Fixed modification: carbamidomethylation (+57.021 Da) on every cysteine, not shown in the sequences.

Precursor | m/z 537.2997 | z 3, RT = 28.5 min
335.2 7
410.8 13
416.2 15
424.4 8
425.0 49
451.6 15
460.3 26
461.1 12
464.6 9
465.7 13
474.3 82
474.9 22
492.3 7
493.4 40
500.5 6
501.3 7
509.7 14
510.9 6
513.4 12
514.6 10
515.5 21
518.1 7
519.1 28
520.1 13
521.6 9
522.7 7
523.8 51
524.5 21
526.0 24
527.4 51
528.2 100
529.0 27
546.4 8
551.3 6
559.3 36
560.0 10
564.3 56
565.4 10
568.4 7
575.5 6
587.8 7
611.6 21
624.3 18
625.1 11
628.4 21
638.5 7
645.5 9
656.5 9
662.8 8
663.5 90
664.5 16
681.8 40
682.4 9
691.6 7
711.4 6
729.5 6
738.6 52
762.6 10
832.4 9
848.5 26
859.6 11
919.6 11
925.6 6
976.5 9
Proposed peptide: K[Label:13C(6)]LDYGQHVVAGTPGR[Label:13C(6)] (99%)
Mods: a heavy SILAC label on K1 and a heavy SILAC label on R15; Precursor mass error: -0.1 ppm; Bonds covered: 10 of 14; Neutral mass: 1608.877 Da
Peak annotations: 425.0 = b7(2+), 474.3 = b8(2+), 493.4 = y5, 523.8 = b9(2+), 546.4 = y6-H2O, 559.3 = b10(2+), 564.3 = y6, 565.4 = y6 M+1, 587.8 = b11(2+), 624.3 = y12(2+), 638.5 = b12(2+), 663.5 = y7, 664.5 = y7 M+1, 681.8 = y13(2+), 711.4 = b6, 729.5 = y14-H2O(2+), 738.6 = y14(2+), 762.6 = y8, 848.5 = b7

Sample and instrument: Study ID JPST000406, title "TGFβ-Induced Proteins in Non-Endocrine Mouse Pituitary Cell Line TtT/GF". Sample origin: Mus musculus. Recorded for this sample: strain: TtT/GF; material: cultured cells; silac mix: vehicle (light) and SB431542 TGFβ receptor I inhibitor (heavy); fraction: fraction 15. Proteolytic enzyme: trypsin. The peptides were measured on LTQ Orbitrap. Fragment masses are of low resolution, good to about 0.5 m/z.